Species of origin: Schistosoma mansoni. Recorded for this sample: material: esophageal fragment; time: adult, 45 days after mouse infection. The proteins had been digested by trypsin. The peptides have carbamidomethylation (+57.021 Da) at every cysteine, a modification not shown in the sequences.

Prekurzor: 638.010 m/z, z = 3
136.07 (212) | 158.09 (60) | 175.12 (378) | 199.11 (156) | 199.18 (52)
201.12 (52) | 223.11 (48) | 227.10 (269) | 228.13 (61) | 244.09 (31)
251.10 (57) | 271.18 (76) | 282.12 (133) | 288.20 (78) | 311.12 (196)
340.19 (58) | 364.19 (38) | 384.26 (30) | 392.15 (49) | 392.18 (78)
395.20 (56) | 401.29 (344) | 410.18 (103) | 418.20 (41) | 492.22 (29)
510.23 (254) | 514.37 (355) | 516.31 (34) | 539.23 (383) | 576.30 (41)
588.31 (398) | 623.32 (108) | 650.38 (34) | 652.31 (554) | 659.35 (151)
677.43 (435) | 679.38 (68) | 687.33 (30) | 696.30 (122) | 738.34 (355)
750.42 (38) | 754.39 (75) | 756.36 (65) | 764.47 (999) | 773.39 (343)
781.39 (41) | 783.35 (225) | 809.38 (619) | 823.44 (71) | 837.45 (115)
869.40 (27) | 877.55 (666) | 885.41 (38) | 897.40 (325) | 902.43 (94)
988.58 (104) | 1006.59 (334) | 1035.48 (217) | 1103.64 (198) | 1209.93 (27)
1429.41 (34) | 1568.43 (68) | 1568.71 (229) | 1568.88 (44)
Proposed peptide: SGHLDIDAPELSYIIIR
Assignment confidence: 99%
Runners-up: nothing close
Molecular formula: C86H138N22O27
Calculated monoisotopic mass: 1911.0102 Da
Bond coverage: 14 of 16
Protein: ER membrane protein complex subunit 1 (A0A3Q0KBM3)
Position in protein: 194-210
Precursor neutral mass: 1911.008 Da
Order not shown by the fragments: S1-H3
Annotated peaks: 764.47 = y6; 877.55 = y7; 809.38 = b8; 677.43 = y5; 175.12 = y1; 514.37 = y4; 738.34 = b7; 401.29 = y3; 1006.59 = y8; 227.10 = int(PE); 510.23 = b5; 1035.48 = b10; 136.07 = immonium Y; 1103.64 = y9; 199.11 = int(PE-CO); 282.12 = b3; 623.32 = b6; 988.58 = y8-H2O; 288.20 = y2; 271.18 = y2-NH3; 158.09 = y1-NH3; 340.19 = int(PEL); 251.10 = int(SY); 395.20 = b4; 201.12 = int(LS); 223.11 = int(SY-CO); 781.39 = a8; 364.19 = int(LSY); 750.42 = y13-H2O^2; 384.26 = y3-NH3; 492.22 = b5-H2O